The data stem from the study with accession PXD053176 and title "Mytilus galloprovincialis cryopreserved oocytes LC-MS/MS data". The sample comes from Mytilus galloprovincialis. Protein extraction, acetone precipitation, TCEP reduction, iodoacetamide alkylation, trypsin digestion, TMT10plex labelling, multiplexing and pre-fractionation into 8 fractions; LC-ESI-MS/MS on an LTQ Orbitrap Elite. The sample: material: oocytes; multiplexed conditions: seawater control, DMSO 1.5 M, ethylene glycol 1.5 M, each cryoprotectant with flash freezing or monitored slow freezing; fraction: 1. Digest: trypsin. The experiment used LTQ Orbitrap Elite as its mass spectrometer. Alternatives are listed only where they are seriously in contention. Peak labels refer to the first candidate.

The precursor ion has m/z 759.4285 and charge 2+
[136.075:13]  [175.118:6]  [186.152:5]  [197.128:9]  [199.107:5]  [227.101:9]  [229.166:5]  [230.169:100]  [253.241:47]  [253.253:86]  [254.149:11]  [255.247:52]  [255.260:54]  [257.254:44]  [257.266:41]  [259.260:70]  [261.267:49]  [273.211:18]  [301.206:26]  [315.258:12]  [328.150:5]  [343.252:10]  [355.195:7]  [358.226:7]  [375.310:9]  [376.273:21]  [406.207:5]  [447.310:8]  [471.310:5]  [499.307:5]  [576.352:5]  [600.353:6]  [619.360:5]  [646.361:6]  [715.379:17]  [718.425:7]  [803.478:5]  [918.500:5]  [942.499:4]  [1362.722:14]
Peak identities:
- whole tag, 230.169
- a_1+, 315.258
- b_1+, 343.252
- y_1+, 376.273
- y_2+, 447.310
- b_2+, 471.310
- y_3+, 576.352
- b_3+, 600.353
- b_4+, 715.379
- y_5+, 803.478
- y_6+, 918.500
- b_6+, 942.499
First choice: [TMT6plex]-IQEDVQEAK[TMT6plex]
Confidence: 90%
Monoisotopic mass: 1516.8503 Da; Matched intensity: 24%; Bond coverage: 7 of 8; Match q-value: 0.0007; Protein: Nuclear pore complex protein Nup98-Nup96 (MGAL_10B024820, A0A8B6DUI3); Order not shown by the fragments: V5-Q6